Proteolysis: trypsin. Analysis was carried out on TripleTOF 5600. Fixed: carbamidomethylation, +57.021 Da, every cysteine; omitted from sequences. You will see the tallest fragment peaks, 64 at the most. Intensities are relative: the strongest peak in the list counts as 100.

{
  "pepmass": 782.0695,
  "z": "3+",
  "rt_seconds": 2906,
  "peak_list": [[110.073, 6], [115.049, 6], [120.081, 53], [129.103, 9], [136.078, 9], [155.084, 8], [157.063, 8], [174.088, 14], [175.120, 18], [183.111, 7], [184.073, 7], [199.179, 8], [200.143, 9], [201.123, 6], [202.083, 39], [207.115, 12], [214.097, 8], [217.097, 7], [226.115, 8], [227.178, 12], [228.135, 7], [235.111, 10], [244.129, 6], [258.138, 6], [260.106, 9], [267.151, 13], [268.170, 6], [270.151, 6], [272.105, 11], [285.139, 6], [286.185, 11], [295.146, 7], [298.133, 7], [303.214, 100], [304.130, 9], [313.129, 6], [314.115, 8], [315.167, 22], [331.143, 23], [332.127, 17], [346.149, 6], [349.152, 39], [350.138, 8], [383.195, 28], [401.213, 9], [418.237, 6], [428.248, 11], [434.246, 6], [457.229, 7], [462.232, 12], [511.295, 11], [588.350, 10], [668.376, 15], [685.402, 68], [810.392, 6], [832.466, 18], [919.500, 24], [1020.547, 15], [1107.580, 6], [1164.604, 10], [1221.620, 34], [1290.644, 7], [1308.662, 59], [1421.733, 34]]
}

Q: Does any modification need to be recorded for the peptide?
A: No, there is none to report.

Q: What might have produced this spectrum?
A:
* NSFFSNIILSGGSTSFPGLDKR - 99%

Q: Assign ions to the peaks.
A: 175.120 [y1], 303.214 [y2], 418.237 [y3], 588.350 [y5], 685.402 [y6], 832.466 [y7], 919.500 [y8], 1020.547 [y9], 1107.580 [y10], 1164.604 [y11], 1221.620 [y12], 1308.662 [y13], 1421.733 [y14], 202.083 [b2], 349.152 [b3], 810.392 [b7], 286.185 [y2-NH3], 401.213 [y3-NH3], 668.376 [y6-NH3], 1290.644 [y13-H2O], 184.073 [b2-H2O], 331.143 [b3-H2O], 332.127 [b3-NH3], 174.088 [a2], 115.049 [GG internal], 199.179 [II-CO internal], 201.123 [LS internal], 227.178 [II internal], 228.135 [NI internal], 244.129 [DK internal], 267.151 [FF-CO internal], 295.146 [FF internal], 315.167 [SNI internal], 383.195 [PGLD internal], 428.248 [SNII internal], 120.081 [Imm-F]

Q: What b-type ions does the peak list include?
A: b2, b3 and b7.

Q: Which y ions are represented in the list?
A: y1, y2, y3, y5, y6, y7, y8, y9, y10, y11, y12, y13 and y14.